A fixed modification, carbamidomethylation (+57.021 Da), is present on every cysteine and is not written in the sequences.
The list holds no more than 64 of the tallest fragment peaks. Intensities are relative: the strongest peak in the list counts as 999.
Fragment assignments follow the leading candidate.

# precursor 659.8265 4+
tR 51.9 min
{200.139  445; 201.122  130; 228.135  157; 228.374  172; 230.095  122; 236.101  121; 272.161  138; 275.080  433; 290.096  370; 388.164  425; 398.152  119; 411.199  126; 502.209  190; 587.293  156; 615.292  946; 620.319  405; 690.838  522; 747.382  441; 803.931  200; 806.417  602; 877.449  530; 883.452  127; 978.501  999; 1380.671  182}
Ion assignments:
* 200.139 = a2
* 201.122 = int(LS)
* 228.135 = b2
* 272.161 = int(SAL)
* 275.080 = int(CN)
* 290.096 = int(SSD)
* 388.164 = b3
* 502.209 = b4
* 587.293 = a5
* 615.292 = b5
* 620.319 = y5
* 690.838 = y13^2
* 747.382 = y14^2
* 803.931 = y15^2
* 806.417 = y7
* 877.449 = y8
* 978.501 = y9
* 1380.671 = y13
Ranking: {"NLCNIPCSALLSSDITASVNCAKK": "90%"}
PTMs: only the fixed ones | Elemental formula: C108H186N32O38S3 | Calculated monoisotopic mass: 2635.2768 Da | Precursor error: +0.0 ppm | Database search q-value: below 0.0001 | Observed mass: 2635.277 Da | Residues the ladder does not order: N1-L2, P6-A9, S12-I15, S18-V19, N20-K24

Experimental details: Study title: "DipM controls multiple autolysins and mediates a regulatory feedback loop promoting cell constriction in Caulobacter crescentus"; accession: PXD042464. The material is from Caulobacter vibrioides. Recorded for this sample: strain: NA1000 derivative; material: cells; extract: anti-FLAG co-immunoprecipitation after formaldehyde crosslinking. Peptides were produced with trypsin as the protease. MS/MS on Q Exactive Plus, fragmentation by HCD.